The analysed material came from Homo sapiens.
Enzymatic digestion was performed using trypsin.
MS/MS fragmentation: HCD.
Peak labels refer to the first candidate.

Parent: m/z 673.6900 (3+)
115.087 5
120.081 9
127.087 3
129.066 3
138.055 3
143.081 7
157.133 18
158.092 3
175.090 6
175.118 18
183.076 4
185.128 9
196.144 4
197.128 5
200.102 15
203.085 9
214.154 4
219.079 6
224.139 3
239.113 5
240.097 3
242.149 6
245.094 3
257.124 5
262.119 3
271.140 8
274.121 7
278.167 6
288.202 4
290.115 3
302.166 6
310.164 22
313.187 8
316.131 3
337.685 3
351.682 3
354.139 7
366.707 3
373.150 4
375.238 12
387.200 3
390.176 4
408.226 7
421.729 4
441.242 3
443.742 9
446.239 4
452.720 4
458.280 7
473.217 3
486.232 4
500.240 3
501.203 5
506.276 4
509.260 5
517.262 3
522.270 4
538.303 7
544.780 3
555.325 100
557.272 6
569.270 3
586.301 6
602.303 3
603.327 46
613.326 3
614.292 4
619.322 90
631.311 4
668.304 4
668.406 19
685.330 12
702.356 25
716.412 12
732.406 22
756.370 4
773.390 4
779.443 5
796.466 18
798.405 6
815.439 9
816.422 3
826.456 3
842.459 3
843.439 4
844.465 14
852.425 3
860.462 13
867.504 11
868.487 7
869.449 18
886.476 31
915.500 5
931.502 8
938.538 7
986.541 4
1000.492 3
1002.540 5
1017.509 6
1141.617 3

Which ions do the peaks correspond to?
175.118 = y1 +R | 288.202 = y2 +I | 375.238 = y3 +S | 522.270 = y4 +M(+15.99) | 619.322 = y5 +P | 310.164 = y5^2+ | 732.406 = y6 +L | 366.707 = y6^2+ | 860.462 = y7 +Q | 931.502 = y8 +A | 1002.540 = y9 +A | 185.128 = b2 +AL | 313.187 = b3 +Q | 441.242 = b4 +Q | 702.356 = b6 +NF | 815.439 = b7 +L | 886.476 = b8 +A | 1017.509 = b9 +M | 158.092 = y1-NH3 | 555.325 = y5-CH4SO | 278.167 = y5-CH4SO^2+ | 668.406 = y6-CH4SO | 796.466 = y7-CH4SO | 842.459 = y7-H2O | 843.439 = y7-NH3 | 421.729 = y7-H2O^2+ | 867.504 = y8-CH4SO | 938.538 = y9-CH4SO | 685.330 = b6-NH3 | 869.449 = b8-NH3 | 1000.492 = b9-NH3 | 157.133 = a2 | 115.087 = int AA-CO | 143.081 = int AA | 175.090 = int AM-CO | 200.102 = int AQ | 203.085 = int AM | 214.154 = int LQ-CO | 242.149 = int LQ | 245.094 = int PM(+15.99) | 257.124 = int QQ | 262.119 = int NF | 271.140 = int AAQ | 274.121 = int AMA | 390.176 = int QNF | 446.239 = int NFLA | 120.081 = F immonium

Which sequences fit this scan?
ALQQNFLAMAAQLPM(+15.99)SIR
Confidence: 99%